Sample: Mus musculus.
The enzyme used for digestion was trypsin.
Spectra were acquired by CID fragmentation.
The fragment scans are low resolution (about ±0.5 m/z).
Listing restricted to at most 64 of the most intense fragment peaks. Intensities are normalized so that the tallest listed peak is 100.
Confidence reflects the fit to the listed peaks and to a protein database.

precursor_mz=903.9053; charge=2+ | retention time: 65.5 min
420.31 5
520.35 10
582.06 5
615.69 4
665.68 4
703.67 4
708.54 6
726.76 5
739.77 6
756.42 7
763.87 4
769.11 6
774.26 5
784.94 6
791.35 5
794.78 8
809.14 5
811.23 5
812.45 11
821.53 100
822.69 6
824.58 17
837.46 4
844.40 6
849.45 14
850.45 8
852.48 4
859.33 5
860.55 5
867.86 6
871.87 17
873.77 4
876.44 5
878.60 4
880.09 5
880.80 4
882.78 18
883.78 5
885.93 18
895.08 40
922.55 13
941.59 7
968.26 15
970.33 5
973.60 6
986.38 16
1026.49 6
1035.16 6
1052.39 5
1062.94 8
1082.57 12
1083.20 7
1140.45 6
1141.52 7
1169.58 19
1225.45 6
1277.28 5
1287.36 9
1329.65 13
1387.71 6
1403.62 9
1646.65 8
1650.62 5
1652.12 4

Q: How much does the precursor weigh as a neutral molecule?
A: Mass (neutral) 1805.796 Da, computed as (m/z − 1.00728) × 2.

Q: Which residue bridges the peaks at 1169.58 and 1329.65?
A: The gap amounts to 160.07; the matching residue is cysteine (C) with carbamidomethylation at residue mass 160.03.

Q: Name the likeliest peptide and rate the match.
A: GQYEC(+57.02)SC(+57.02)TPGFSGK(+229.16) (high, 99%)

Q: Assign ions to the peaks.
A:
821.53  y6
895.08  precursor-H2O++
1169.58  y9
986.38  b8
968.26  b8-H2O
922.55  y7
1329.65  y10
1082.57  y8
520.35  y3
1287.36  b11
1403.62  a13
1140.45  b10
822.69  y6 M+1

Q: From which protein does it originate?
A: Protein delta homolog 1 (Dlk1, Q09163), residues 109 to 122.

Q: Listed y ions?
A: y3, y6, y7, y8, y9 and y10.